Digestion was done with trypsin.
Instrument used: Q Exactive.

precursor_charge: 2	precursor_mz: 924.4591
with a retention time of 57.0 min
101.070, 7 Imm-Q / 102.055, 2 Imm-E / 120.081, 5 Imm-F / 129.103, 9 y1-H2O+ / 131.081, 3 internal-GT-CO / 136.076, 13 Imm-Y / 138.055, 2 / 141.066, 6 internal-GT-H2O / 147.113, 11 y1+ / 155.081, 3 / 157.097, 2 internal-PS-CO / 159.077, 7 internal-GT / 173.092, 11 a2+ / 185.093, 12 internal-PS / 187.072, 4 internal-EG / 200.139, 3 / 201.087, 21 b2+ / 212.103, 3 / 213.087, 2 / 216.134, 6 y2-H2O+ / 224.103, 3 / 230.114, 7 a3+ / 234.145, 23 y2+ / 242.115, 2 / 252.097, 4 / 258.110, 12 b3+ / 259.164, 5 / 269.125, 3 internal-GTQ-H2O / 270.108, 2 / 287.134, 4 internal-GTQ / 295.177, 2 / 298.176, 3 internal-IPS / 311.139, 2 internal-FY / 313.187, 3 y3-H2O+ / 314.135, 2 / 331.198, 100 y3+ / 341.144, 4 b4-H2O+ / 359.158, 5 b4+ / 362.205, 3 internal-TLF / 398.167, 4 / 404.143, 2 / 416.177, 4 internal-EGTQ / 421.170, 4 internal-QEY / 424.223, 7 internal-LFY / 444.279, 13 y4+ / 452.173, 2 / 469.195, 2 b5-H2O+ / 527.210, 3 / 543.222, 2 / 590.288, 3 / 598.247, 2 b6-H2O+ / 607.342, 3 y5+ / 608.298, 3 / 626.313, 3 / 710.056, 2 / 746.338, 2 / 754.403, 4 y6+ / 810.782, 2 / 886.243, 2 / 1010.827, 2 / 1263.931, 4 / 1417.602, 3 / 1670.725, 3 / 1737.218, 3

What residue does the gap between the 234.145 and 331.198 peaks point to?
Gap 97.053: proline (P), residue mass 97.053.

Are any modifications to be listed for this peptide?
Negative.

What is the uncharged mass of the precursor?
The m/z less the proton mass (1.00728), all multiplied by 2, is 1846.904 Da.

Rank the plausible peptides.
  AEGTQEYTTLFYIPSK, probability 99%

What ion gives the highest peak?
The peak at m/z 331.198 is the ion y3+, which here means the last 3 residues (PSK), charge 1+.

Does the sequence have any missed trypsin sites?
No.

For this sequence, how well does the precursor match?
The mass error is +2.6 ppm, as the calculated m/z is 924.4567.

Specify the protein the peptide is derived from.
Chaperone protein HtpG (htpG, S6A2X0, Treponema pedis), residues 271 to 286.